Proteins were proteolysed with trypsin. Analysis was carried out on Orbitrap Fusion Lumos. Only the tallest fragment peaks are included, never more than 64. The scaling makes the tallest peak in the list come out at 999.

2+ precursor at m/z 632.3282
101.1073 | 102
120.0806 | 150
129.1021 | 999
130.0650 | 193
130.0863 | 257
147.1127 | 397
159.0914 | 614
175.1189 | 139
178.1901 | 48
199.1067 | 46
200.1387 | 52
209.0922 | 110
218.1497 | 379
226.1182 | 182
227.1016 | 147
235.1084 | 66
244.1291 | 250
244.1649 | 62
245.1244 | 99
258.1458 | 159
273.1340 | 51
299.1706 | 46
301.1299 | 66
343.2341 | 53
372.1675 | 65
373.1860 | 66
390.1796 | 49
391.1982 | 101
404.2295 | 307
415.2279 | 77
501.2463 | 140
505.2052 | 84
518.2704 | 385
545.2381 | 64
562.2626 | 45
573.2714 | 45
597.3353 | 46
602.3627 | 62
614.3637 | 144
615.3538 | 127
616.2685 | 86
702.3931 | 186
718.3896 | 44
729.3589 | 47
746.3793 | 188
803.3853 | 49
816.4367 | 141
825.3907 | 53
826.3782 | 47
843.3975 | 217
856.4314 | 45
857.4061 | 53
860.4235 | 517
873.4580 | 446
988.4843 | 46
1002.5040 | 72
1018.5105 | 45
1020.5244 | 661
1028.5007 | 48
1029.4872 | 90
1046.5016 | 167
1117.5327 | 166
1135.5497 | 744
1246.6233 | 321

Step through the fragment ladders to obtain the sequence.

The precursor has m/z 632.3282 and charge 2+, which gives a neutral mass of 1262.642 Da.

y ladder, read from the C-terminal end, beginning with water plus a proton (19.018):
y1 147.1127: +128.0949 = K
y2 218.1497: +71.0370 = A
y3 404.2295: +186.0798 = W
y4 518.2704: +114.0409 = N
y6 702.3931: +184.1227 = perhaps A + L/I (order unknown)
y7 816.4367: +114.0436 = N
y8 873.4580: +57.0213 = G
y9 1020.5244: +147.0664 = F
y10 1135.5497: +115.0253 = D
From the last y ion up to MH+: 128.10 = K

b ladder as read from the N-terminus, with a proton (1.007) as the base:
b2 244.1291: +243.1218 = perhaps D + K, or R + S (order unknown)
b3 391.1982: +147.0691 = F
b5 562.2626: +171.0644 = perhaps G + N (order unknown)
b7 746.3793: +184.1167 = perhaps A + L/I (order unknown)
b8 860.4235: +114.0442 = N
b9 1046.5016: +186.0781 = W
b10 1117.5327: +71.0311 = A
Last b ion to whole peptide (MH+, less water): 128.11 = K

So far the sequence reads KDFGN[gap 184.1167]NWAK, with masses in place of the unread parts.

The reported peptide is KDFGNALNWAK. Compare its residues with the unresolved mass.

184.1167 Da is AL, whose residues add up to 184.121.
Calculated mass 1262.641 Da; observed 1262.642 Da.

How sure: 0.99
Explained peaks: 101.1073 (a1+) | 120.0806 (imm(F)) | 129.1021 (y1-H2O+) | 130.0863 (y1-NH3+) | 147.1127 (y1+) | 159.0914 (imm(W)) | 200.1387 (y2-H2O+) | 218.1497 (y2+) | 226.1182 (b2-H2O+) | 227.1016 (b2-NH3+) | 244.1291 (b2+) | 273.1340 (internal NW-CO) | 299.1706 (internal NAL) | 301.1299 (internal NW) | 372.1675 (internal NWA) | 373.1860 (b3-H2O+) | 390.1796 (internal FGNA) | 391.1982 (b3+) | 404.2295 (y3+) | 501.2463 (y4-NH3+) | 518.2704 (y4+) | 545.2381 (b5-NH3+) | 562.2626 (b5+) | 616.2685 (b6-NH3+) | 702.3931 (y6+) | 718.3896 (a7+) | 729.3589 (b7-NH3+) | 746.3793 (b7+) | 816.4367 (y7+) | 843.3975 (b8-NH3+) | 856.4314 (y8-NH3+) | 860.4235 (b8+) | 873.4580 (y8+) | 1018.5105 (a9+) | 1020.5244 (y9+) | 1028.5007 (b9-H2O+) | 1029.4872 (b9-NH3+) | 1046.5016 (b9+) | 1117.5327 (b10+) | 1135.5497 (y10+)